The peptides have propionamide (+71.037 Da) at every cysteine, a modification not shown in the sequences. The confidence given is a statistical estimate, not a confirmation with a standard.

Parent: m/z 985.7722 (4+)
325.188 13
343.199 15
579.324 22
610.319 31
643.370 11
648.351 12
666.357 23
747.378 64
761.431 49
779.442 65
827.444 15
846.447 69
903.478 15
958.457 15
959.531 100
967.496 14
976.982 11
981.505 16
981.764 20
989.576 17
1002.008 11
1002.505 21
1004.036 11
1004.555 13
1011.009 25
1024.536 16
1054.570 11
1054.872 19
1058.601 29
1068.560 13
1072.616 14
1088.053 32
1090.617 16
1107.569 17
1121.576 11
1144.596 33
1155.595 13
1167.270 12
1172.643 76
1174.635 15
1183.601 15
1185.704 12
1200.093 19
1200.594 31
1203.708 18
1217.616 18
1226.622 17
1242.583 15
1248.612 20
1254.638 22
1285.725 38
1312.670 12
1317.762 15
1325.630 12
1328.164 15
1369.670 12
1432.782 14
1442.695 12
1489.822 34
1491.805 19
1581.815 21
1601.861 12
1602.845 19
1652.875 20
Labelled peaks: y6+ at 610.32; y7+ +H at 747.38; y8+ +V at 846.45; y9+ +I at 959.53; y10+ +V at 1058.60; y11+ +N at 1172.64; y12+ +L at 1285.73; y12++ at 643.37; y13+ +F at 1432.78; y14+ +G at 1489.82; y15+ +Y at 1652.88; y19++ at 1004.04; y20++ +E at 1068.56; y22++ +DD at 1183.60; b3+ +LQT at 343.20; b5+ +VH at 579.32; b6+ +S at 666.36; b7+ +I at 779.44; b9+ +PL at 989.58; b10+ +T at 1090.62; b11+ +I at 1203.71; b12+ +N at 1317.76; b17++ at 967.50; b18++ +S at 1011.01; b20++ +PG at 1088.05; b21++ +L at 1144.60; b23++ +YG at 1254.64; b24++ +F at 1328.16; y17-NH3++ at 903.48; b3-H2O+ at 325.19; b6-H2O+ at 648.35; b7-H2O+ at 761.43; b10-H2O+ at 1072.62; b11-H2O+ at 1185.70; b18-H2O++ at 1002.01; b18-NH3++ at 1002.51; b22-NH3++ at 1217.62; precursor-NH3++++ at 981.51; precursor-NH3++++ 13C at 981.76
Proposed peptides:
  LQTVHSIPLTINKEDDESPGLYGFLNVIVHSATGFK | 99%
PTMs: none
Chemical formula: C179H279N45O55
Theoretical neutral mass: 3939.0418 Da
Bond coverage: 23 of 35
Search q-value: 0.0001
Organism: Homo sapiens
Neutral mass: 3939.060 Da
Residues the ladder does not order: L1-T3, V4-H5, P8-L9, K13-E14, P19-G20, S31-K36

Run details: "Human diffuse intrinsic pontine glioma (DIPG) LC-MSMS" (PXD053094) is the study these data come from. This one is from Homo sapiens. Sample details: material: anti-Flag immunoprecipitate from whole-cell lysate; extract: Flag affinity pull-down, SDS-PAGE gel bands. The digest was prepared with trypsin. Tandem mass spectra were obtained on Q Exactive HF by means of HCD fragmentation.